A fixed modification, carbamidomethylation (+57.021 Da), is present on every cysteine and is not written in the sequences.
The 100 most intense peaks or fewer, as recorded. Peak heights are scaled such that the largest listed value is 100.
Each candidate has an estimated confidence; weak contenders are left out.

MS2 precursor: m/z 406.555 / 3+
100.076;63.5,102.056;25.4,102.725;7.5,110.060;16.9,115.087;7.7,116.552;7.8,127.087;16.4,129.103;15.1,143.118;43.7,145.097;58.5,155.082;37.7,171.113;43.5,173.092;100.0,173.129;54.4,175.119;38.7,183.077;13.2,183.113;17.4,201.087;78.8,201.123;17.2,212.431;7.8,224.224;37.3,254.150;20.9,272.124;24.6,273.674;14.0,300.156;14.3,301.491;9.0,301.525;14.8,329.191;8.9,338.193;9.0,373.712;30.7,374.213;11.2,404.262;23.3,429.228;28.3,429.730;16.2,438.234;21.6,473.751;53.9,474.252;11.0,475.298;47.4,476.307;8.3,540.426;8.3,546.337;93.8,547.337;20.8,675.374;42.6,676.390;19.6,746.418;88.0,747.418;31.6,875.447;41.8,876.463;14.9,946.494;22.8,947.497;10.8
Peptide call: ATVAEAEAATKR
Probability: 0.99
Mods: none
Monoisotopic mass: 1216.6412 Da
Bonds covered: 9 of 11
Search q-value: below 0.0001
Taxon: Streptomyces peucetius
Residues the ladder does not order: A1-T2, T10-K11
What each peak is: 102.056 imm E, 143.118 int(VA-CO), 145.097 a2, 155.082 b2-H2O, 171.113 int(VA), 173.092 b2, 173.129 int(TV-CO), 175.119 y1, 183.077 int(AE-H2O), 183.113 int(TV-H2O), 201.087 int(AE), 201.123 int(TV), 254.150 b3-H2O, 272.124 int(AEA), 273.674 y5²⁺, 300.156 int(VAE), 329.191 y6-H2O²⁺, 338.193 y6²⁺, 373.712 y7²⁺, 374.213 y7²⁺+i, 404.262 y3, 429.228 y8-H2O²⁺, 429.730 y8-H2O²⁺+i, 438.234 y8²⁺, 473.751 y9²⁺, 474.252 y9²⁺+i, 475.298 y4, 546.337 y5, 547.337 y5+i, 675.374 y6, 746.418 y7, 747.418 y7+i, 875.447 y8, 946.494 y9, 947.497 y9+i

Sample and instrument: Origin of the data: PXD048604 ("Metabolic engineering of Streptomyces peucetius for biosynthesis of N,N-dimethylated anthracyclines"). Sample organism: Streptomyces peucetius subsp. caesius. Digestion protease: trypsin. Recorded with HCD fragmentation (instrument: Q Exactive HF).